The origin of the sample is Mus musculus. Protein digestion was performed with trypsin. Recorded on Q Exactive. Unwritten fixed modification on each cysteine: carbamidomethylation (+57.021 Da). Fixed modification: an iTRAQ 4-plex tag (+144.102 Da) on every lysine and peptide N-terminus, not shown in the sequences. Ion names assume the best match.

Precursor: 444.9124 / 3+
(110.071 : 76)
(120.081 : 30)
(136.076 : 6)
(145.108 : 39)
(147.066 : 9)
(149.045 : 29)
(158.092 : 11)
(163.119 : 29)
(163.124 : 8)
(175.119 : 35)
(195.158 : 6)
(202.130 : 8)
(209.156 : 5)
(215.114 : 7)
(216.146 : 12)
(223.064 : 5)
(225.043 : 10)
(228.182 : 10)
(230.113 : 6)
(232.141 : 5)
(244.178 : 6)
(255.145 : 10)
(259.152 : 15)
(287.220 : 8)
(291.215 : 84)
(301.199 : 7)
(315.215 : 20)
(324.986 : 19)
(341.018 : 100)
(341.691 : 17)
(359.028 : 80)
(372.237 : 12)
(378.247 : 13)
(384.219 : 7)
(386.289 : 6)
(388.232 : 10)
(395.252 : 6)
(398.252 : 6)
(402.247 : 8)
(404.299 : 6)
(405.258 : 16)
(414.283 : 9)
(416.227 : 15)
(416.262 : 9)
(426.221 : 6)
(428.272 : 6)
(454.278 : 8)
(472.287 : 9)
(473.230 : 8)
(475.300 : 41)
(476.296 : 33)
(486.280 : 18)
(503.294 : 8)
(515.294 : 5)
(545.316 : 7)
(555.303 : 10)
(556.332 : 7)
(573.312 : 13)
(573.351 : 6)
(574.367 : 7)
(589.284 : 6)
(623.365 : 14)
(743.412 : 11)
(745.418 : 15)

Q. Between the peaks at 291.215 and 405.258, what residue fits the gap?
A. They sit 114.043 apart, and that matches asparagine (N) (residue mass 114.043).

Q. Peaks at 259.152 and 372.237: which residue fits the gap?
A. The spacing of 113.085 matches leucine or isoleucine (L/I), whose residue mass is 113.084.

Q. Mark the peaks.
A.
Imm-H: 110.07
Imm-F: 120.08
cleaved tag: 145.11
b1+: 259.15
y1+: 291.22
b2+: 372.24
y2-NH3+: 388.23
y2+: 405.26
y3+: 476.30
b3+: 486.28
a4+: 545.32
b4-H2O+: 555.30
b4+: 573.31
y4+: 623.37

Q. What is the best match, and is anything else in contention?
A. NINSHFANK
Certainty: high

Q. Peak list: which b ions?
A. b1, b2, b3 and b4.